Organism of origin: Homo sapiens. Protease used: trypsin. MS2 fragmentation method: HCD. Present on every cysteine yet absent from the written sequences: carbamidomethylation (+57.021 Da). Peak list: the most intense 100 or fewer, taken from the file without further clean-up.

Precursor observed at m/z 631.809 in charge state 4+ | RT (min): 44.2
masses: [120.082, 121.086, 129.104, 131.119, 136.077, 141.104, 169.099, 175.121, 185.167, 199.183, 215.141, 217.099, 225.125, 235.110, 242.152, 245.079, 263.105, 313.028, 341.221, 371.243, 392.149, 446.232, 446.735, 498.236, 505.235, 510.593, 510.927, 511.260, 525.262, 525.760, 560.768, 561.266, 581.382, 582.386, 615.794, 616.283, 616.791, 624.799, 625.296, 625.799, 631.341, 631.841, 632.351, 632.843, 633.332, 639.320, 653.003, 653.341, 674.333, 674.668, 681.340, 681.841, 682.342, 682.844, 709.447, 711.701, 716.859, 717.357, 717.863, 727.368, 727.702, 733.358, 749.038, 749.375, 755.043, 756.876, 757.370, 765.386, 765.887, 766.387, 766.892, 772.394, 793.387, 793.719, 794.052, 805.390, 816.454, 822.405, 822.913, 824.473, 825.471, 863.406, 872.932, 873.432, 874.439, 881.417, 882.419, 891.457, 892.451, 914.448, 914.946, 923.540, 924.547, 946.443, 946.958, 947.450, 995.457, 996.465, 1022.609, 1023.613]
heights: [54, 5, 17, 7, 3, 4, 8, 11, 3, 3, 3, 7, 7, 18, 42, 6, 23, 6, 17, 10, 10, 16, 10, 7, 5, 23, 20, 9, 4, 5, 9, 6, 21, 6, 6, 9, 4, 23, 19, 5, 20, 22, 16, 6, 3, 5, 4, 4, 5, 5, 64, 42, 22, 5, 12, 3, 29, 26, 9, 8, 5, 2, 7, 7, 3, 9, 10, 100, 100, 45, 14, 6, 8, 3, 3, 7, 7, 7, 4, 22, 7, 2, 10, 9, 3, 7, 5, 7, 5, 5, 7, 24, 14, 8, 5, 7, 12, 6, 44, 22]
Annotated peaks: 175.121 y(1) +R, 891.457 y(6), 446.232 y(6) 2+, 560.768 y(8) 2+ +ND, 624.799 y(9) 2+ +Q, 681.340 y(10) 2+ +I, 716.859 y(11) 2+ +A, 765.386 y(12) 2+ +P, 510.593 y(12) 3+, 822.405 y(13) 2+ +N, 872.932 y(14) 2+ +T, 946.443 y(15) 2+ +M[+15.9949], 711.701 y(17) 3+ +LK, 263.105 b(2) +FD, 392.149 b(3) +E, 505.235 b(4) +L, 881.417 b(7) +KM[+15.9949]T, 995.457 b(8) +N, 498.236 b(8) 2+, 615.794 y(9)-H2O 2+, 616.283 y(9)-NH3 2+, 756.876 y(12)-NH3 2+, 914.448 y(15)-CH4SO 2+, 863.406 b(7)-H2O, 235.110 a(2), 141.104 PA-CO internal, 169.099 PA internal, 242.152 IQ internal, 245.079 DE internal, 639.320 PAIQND internal, 120.082 imm(F), 136.077 imm(Y), 121.086 imm(F) isotope, 446.735 y(6) 2+ isotope, 510.927 y(12) 3+ isotope, 511.260 y(12) 3+ 2nd isotope, 561.266 y(8) 2+ isotope, 625.296 y(9) 2+ isotope, 625.799 y(9) 2+ 2nd isotope, 681.841 y(10) 2+ isotope, 682.342 y(10) 2+ 2nd isotope, 682.844 y(10) 2+ 3rd isotope, 717.357 y(11) 2+ isotope, 717.863 y(11) 2+ 2nd isotope, 765.887 y(12) 2+ isotope, 766.387 y(12) 2+ 2nd isotope, 766.892 y(12) 2+ 3rd isotope, 822.913 y(13) 2+ isotope, 873.432 y(14) 2+ isotope, 882.419 b(7) isotope, 914.946 y(15)-CH4SO 2+ isotope, 996.465 b(8) isotope
Best hit: FDELKM[+15.9949]TNPAIQNDFSYYRR
Match probability: 99%
Elemental formula: C112H166N30O35S
Intensity explained: 67%
Backbone bonds with an ion: 13 of 19
Observed mass: 2523.207 Da
Stretches of unproven order: F1-D2, N13-D14, F15-R19